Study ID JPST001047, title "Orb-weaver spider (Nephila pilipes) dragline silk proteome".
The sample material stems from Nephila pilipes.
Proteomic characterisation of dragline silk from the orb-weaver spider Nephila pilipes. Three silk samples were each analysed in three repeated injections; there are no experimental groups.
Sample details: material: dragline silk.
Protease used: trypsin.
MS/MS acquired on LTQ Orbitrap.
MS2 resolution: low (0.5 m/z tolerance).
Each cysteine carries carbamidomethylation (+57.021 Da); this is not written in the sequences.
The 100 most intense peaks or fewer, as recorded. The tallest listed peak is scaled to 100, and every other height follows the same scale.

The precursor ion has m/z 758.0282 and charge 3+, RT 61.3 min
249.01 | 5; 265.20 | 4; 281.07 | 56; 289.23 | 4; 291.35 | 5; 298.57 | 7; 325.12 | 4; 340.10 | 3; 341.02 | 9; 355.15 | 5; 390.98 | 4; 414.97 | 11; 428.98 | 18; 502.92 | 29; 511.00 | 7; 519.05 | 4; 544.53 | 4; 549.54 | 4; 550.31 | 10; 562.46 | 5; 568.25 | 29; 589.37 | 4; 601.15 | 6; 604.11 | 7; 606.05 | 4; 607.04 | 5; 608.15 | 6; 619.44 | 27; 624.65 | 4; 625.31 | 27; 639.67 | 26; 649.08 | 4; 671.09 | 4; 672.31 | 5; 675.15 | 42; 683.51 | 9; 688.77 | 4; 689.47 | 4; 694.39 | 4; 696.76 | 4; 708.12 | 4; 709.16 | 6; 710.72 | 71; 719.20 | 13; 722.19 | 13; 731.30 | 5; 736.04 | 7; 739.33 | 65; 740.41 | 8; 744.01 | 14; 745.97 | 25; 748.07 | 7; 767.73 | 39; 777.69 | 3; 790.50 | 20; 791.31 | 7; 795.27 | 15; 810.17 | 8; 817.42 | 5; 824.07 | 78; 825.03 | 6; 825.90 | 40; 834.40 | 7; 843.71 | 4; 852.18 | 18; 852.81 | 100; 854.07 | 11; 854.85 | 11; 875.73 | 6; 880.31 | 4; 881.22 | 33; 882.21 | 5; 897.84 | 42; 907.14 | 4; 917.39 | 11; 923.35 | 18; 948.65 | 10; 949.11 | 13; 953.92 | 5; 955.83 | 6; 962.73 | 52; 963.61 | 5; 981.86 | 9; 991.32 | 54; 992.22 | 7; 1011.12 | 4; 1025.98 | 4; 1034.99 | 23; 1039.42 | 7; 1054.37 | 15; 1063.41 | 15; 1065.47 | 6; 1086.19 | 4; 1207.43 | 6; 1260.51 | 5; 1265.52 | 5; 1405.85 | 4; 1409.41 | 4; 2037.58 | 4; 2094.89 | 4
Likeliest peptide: GPGQQGQGGLGGAAAAAAGGLGGYGSGQ
ID confidence: fair
Other candidates: PGGQQGQGGLGGAAAAAAGGLGGYGSGQ (speculative)
These differ by one swap of neighbours.
Measured neutral mass: 2271.063 Da
Peaks accounted for, taking the likeliest candidate: y3+ 291.35, b4+ 340.10, y6-H2O+ 550.31, y6+ 568.25, y7+ 625.31, b16++ 639.67, b17++ 675.15, b18++ 710.72, b19++ 739.33, b20++ 767.73, y9+ 795.27, b21++ 824.07, y10-H2O+ 834.40, y10+ 852.18, b22++ 852.81, b10+ 880.31, b23++ 881.22, y11+ 923.35, b24++ 962.73, b25++ 991.32, b26++ 1034.99, b27++ 1063.41